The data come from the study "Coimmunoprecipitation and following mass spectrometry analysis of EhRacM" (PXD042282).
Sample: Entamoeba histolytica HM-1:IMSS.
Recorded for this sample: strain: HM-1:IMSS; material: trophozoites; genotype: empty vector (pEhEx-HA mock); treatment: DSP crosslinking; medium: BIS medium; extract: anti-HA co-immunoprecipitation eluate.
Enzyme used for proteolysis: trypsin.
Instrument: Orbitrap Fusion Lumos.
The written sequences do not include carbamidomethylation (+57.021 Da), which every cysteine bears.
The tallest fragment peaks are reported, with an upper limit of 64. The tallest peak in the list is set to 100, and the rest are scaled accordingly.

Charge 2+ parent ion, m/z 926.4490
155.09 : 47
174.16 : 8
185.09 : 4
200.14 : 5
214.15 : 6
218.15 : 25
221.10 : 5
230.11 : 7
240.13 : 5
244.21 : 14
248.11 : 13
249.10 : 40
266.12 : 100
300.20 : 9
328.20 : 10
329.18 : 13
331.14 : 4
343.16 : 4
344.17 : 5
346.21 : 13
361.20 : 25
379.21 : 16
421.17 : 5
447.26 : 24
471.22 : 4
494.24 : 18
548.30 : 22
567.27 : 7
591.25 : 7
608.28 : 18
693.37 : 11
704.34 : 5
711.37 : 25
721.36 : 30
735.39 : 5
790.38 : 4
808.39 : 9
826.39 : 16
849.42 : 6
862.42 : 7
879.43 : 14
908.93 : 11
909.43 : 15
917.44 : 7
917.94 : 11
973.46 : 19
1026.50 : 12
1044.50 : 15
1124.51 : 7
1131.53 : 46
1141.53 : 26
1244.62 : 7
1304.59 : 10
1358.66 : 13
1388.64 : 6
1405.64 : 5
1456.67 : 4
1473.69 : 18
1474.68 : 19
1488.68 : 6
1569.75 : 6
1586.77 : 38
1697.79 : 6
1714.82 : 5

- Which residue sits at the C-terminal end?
  Lysine, symbol K.

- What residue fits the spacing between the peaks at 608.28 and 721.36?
  The match is leucine or isoleucine (L/I): gap 113.08, residue mass 113.08.

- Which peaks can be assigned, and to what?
  b2 266.12 | y10 1131.53 | b2-NH3 249.10 | y14 1586.77 | b6 721.36 | b10 1141.53 | y2 218.15 | b3-H2O 361.20 | y6 711.37 | y4 447.26 | y5 548.30 | y13 M+1 1474.68 | y8 973.46 | b4 494.24 | y13 1473.69 | b5 608.28 | y7 826.39 | b3 379.21 | y9 1044.50 | b8 879.43 | y12 1358.66 | b2-H2O 248.11 | y3-NH3 329.18 | y3 346.21 | b9 1026.50 | a6 693.37 | prec-NH3++ 917.94 | y3-H2O 328.20 | b11 1304.59 | b7 808.39 | prec-H2O++ 917.44 | y11 1244.62 | b5-NH3 591.25 | internal-TQ 230.11 | b10-NH3 1124.51 | y15-NH3 1697.79 | y14-NH3 1569.75 | b13-H2O 1488.68 | b6-NH3 704.34 | y2-H2O 200.14 | b12 1405.64 | internal-SAFD 421.17 | y15 1714.82 | b7-H2O 790.38 | internal-QLDN 471.22 | internal-LDN 343.16 | y13-NH3 1456.67

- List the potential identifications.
  HQLDNISAFDYTTQAK
Confidence in the match: near certain, 99%